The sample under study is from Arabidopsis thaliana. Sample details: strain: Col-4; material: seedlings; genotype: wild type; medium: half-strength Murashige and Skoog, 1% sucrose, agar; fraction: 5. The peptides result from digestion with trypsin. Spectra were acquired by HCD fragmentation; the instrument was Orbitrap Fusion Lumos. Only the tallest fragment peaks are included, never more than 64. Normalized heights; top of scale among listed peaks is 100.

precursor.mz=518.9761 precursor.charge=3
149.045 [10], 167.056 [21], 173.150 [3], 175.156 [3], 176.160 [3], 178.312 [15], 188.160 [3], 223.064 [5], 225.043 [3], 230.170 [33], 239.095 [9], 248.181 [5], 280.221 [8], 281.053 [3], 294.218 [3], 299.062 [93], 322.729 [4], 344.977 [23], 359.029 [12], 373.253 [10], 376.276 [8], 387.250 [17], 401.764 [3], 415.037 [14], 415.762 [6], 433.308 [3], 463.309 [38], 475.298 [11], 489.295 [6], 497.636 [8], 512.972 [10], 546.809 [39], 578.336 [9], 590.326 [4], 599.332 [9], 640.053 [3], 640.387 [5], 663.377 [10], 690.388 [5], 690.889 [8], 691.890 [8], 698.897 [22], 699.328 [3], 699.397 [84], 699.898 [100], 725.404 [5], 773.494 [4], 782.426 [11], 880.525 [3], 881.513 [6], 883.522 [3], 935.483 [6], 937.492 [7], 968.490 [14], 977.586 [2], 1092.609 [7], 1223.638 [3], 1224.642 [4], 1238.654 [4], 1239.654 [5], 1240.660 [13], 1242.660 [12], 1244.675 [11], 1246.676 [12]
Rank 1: [TMT6plex]-K[TMT6plex]GEGFN[Deamidated]SK[TMT6plex], confident, 99%
Modifications: a TMT 6/10/11-plex tag on the N-terminus, a TMT 6/10/11-plex tag on K1, deamidation on N6 and a TMT 6/10/11-plex tag on K8; Chemical formula: C61[13C]12H118N13[15N]3O20; Matched intensity: 26%; Measured neutral mass: 1553.906 Da; Order not shown by the fragments: none
Fragment matches: b6++ (546.81); y2 (463.31); whole tag (230.17); b3++ (387.25); y7 (968.49); y5 (782.43); precursor-H2O+++ (512.97); y3 (578.34); y1 (376.28); b6 (1092.61); b5++ (489.30); b4++ (415.76); y4 (725.40); b7++ (590.33); b2++ (322.73); b3 (773.49); b1++ (294.22); b5 (977.59)